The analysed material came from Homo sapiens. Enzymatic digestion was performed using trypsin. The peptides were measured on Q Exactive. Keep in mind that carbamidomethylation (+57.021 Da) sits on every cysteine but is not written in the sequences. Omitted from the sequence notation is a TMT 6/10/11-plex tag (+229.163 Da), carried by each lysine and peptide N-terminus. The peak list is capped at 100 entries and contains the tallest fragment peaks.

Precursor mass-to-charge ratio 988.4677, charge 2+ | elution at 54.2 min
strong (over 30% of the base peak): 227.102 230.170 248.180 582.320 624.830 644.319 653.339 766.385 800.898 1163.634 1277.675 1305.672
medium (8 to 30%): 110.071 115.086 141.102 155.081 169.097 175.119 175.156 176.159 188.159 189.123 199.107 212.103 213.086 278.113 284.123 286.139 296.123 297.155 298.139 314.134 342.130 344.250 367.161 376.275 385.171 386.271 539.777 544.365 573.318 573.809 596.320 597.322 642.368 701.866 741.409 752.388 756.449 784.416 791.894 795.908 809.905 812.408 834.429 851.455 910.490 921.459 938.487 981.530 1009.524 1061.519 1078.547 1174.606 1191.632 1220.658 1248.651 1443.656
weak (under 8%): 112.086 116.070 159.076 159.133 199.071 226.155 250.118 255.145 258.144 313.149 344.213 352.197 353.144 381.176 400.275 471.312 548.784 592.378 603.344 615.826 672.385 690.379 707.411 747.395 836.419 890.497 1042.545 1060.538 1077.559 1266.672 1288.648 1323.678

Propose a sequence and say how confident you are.
1. RYASGSSAS[Phospho]LGGPESAVA | very high

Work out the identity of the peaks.
112.086: Imm-R-NH3 | 189.123: y2 | 212.103: internal-GGP | 230.170: cleaved tag | 258.144: internal-SAV | 284.123: internal-GPE | 296.123: internal-PES-H2O | 314.134: internal-PES | 385.171: internal-PESA | 386.271: b1 | 539.777: b9-H3PO4 2+ | 592.378: a3 | 596.320: b10-H3PO4 2+ | 603.344: b3-NH3 | 624.830: b11-H3PO4 2+ | 653.339: b12-H3PO4 2+ | 690.379: b4-NH3 | 701.866: b13-H3PO4 2+ | 747.395: b5-NH3 | 766.385: b14-H3PO4 2+ | 809.905: b15-H3PO4 2+ | 834.429: b6-NH3 | 851.455: b6 | 910.490: a7 | 921.459: b7-NH3 | 938.487: b7 | 981.530: a8 | 1009.524: b8 | 1078.547: b9-H3PO4 | 1191.632: b10-H3PO4 | 1248.651: b11-H3PO4 | 1305.672: b12-H3PO4

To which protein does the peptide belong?
Plectin (PLEC, Q15149), residues 4667 to 4684.

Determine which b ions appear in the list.
b1, b6, b7 and b8.

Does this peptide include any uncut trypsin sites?
Cleavage was missed after R1, for a total of 1.

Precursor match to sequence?
The calculated m/z is 988.4698, so the error is -2.1 ppm.